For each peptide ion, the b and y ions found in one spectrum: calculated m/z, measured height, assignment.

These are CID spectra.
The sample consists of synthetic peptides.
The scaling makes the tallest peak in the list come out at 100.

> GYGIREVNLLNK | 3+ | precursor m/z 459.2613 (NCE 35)
147.113	1	y1
221.092	7	b2
244.166	3	y4^2+
261.156	1	y2
274.153	1	b5^2+
278.114	1	b3
301.187	1	y5^2+
338.674	1	b6^2+
350.721	1	y6^2+
374.240	7	y3
388.208	4	b7^2+
391.198	1	b4
415.243	1	y7^2+
445.230	1	b8^2+
487.324	2	y4
493.293	4	y8^2+
547.299	1	b5
549.835	3	y9^2+
558.314	1	b10^2+
578.346	100	y10^2+
601.367	5	y5
615.336	1	b11^2+
659.878	1	y11^2+
676.341	1	b6
700.435	1	y6
775.410	1	b7
829.478	1	y7
889.453	1	b8
985.579	1	y8
1002.537	1	b9
1115.621	1	b10

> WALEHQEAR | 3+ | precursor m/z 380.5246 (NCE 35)
175.119	1	y1
188.103	1	y3^2+
246.156	4	y2
252.132	2	y4^2+
258.124	6	b2
319.158	1	b5^2+
320.662	4	y5^2+
371.208	7	b3
375.199	100	y3
383.188	1	b6^2+
385.183	2	y6^2+
441.725	37	y7^2+
447.709	1	b7^2+
477.244	35	y8^2+
483.227	1	b8^2+
500.250	1	b4
503.257	3	y4
637.309	1	b5
640.316	1	y5
769.359	1	y6

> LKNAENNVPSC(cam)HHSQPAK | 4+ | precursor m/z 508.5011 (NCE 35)
147.113	1	y1
158.105	1	y3^2+
214.137	1	b4^2+
218.150	1	y2
223.122	1	y6^3+
242.186	1	b2
265.650	1	y5^2+
268.809	1	y7^3+
278.658	1	b5^2+
315.203	1	y3
334.180	1	y6^2+
335.680	1	b6^2+
351.163	1	y9^3+
356.229	1	b3
383.514	16	y10^3+
392.701	5	b7^2+
402.709	1	y7^2+
416.536	2	y11^3+
427.266	1	b4
442.235	32	b8^2+
443.261	4	y4
454.551	1	y12^3+
455.551	1	b12^3+
482.725	1	y8^2+
490.762	1	b9^2+
492.565	2	y13^3+
501.237	1	b13^3+
526.241	1	y9^2+
530.248	1	b14^3+
530.293	1	y5
534.278	1	b10^2+
535.579	1	y14^3+
556.309	2	b5
559.258	1	y15^3+
574.767	100	y10^2+
597.273	2	y16^3+
605.285	1	b16^3+
614.293	1	b11^2+
624.301	3	y11^2+
628.964	1	b17^3+
639.971	1	y17^3+
667.352	1	y6
670.352	1	b6
681.323	1	y12^2+
682.822	1	b12^2+
738.344	4	y13^2+
751.352	1	b13^2+
784.395	6	b7
794.868	1	b14^2+
804.411	1	y7
883.463	2	b8
964.442	1	y8

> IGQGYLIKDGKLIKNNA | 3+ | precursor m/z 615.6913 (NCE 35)
204.098	2	y2
280.164	2	y5^2+
299.171	11	b3
318.141	4	y3
356.193	7	b4
429.264	100	y8^2+
437.263	6	b8^2+
446.236	17	y4
486.777	31	y9^2+
519.256	11	b5
523.287	16	b10^2+
550.825	22	y10^2+
559.320	52	y5
587.335	55	b11^2+
607.367	45	y11^2+
632.340	8	b6
663.909	14	y12^2+
672.404	37	y6
700.419	15	b13^2+
745.424	31	b7
745.440	31	y13^2+
764.466	20	b14^2+
773.951	61	y14^2+
800.499	12	y7
821.488	27	b15^2+
837.981	23	y15^2+
857.520	61	y8
866.491	91	y16^2+
873.519	15	b8
972.547	19	y9
988.546	42	b9
1045.568	5	b10
1100.642	3	y10
1173.663	2	b11
1213.726	1	y11
1286.747	1	b12
1326.810	1	y12
1399.831	1	b13
1489.874	1	y13
1527.926	1	b14

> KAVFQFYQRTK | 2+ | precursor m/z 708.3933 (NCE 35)
200.139	1	b2
248.160	1	y2
299.208	3	b3
348.195	1	y5^2+
361.205	1	b6^2+
404.262	8	y3
446.276	7	b4
485.759	2	y7^2+
506.766	1	b8^2+
532.320	8	y4
559.293	7	y8^2+
574.335	5	b5
584.817	12	b9^2+
608.827	18	y9^2+
635.341	18	b10^2+
644.346	100	y10^2+
695.383	17	y5
721.403	4	b6
842.452	29	y6
884.466	5	b7
970.510	22	y7
1012.525	4	b8
1117.579	23	y8
1168.626	3	b9
1216.647	6	y9
1269.674	3	b10
1287.684	6	y10

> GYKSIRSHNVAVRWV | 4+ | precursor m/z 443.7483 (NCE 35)
175.097	1	b3^2+
221.092	1	b2
235.806	1	b6^3+
264.817	1	b7^3+
275.155	1	b5^2+
280.171	2	y4^2+
304.166	1	y2
310.503	1	b8^3+
315.690	2	y5^2+
327.519	2	y8^3+
348.518	82	b9^3+
353.206	1	b6^2+
356.530	1	y9^3+
365.224	3	y6^2+
381.540	98	b10^3+
396.722	1	b7^2+
405.219	27	b11^3+
408.563	1	y10^3+
422.245	3	y7^2+
436.219	2	b4
438.242	1	b12^3+
446.258	1	y11^3+
460.267	11	y3
465.251	42	b8^2+
475.269	4	y12^3+
490.276	5	b13^3+
490.775	5	y8^2+
517.967	22	y13^3+
522.273	62	b9^2+
534.291	1	y9^2+
549.303	1	b5
552.302	4	b14^3+
559.335	45	y4
571.807	14	b10^2+
572.322	8	y14^3+
607.325	8	b11^2+
612.341	1	y10^2+
630.372	100	y5
668.883	1	y11^2+
705.404	1	b6
712.399	2	y12^2+
729.441	4	y6
734.910	1	b13^2+
776.447	1	y13^2+
792.436	1	b7
843.484	1	y7

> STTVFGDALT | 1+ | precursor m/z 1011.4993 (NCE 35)
290.135	1	b3
304.187	1	y3
389.203	1	b4
419.214	2	y4
476.235	3	y5
536.271	3	b5
593.293	1	b6
623.304	20	y6
708.320	12	b7
722.372	5	y7
779.357	33	b8
823.420	4	y8
892.441	100	b9
924.467	1	y9

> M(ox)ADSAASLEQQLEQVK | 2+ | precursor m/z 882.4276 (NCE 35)
246.181	1	y2
334.107	7	b3
374.240	15	y3
421.139	6	b4
492.176	10	b5
501.267	1	y8^2+
503.282	35	y4
557.809	1	y9^2+
563.213	22	b6
601.325	1	y10^2+
616.366	29	y5
650.245	12	b7
672.362	1	y12^2+
715.878	2	y13^2+
744.425	27	y6
763.329	20	b8
773.391	1	y14^2+
872.484	44	y7
892.372	7	b9
1001.526	91	y8
1020.430	13	b10
1114.610	43	y9
1148.489	17	b11
1201.642	100	y10
1261.573	32	b12
1272.679	58	y11
1343.717	14	y12
1390.615	23	b13
1430.749	15	y13
1518.674	16	b14
1545.776	5	y14
1616.813	1	y15
1617.742	33	b15

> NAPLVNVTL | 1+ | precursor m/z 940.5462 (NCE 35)
283.140	1	b3
332.218	1	y3
396.224	3	b4
446.261	2	y4
495.293	19	b5
545.329	5	y5
609.336	9	b6
658.413	1	y6
708.404	77	b7
755.466	100	y7
809.452	32	b8
826.503	5	y8

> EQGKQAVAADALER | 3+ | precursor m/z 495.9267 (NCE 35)
175.119	5	y1
209.126	8	y3^2+
244.645	1	y4^2+
258.108	16	b2
286.145	1	b5^2+
302.158	6	y5^2+
304.162	29	y2
315.130	1	b3
321.664	1	b6^2+
337.677	21	y6^2+
371.198	16	b7^2+
373.196	46	y7^2+
406.717	20	b8^2+
417.246	60	y3
422.730	10	y8^2+
442.235	27	b9^2+
443.225	2	b4
458.248	2	y9^2+
488.283	36	y4
522.278	1	y10^2+
535.267	13	b11^2+
571.283	3	b5
591.809	6	b12^2+
603.310	100	y5
614.836	24	y12^2+
642.321	8	b6
656.331	8	b13^2+
674.347	70	y6
741.389	10	b7
745.384	87	y7
812.426	3	b8
844.452	4	y8
883.463	1	b9
915.489	1	y9
998.490	1	b10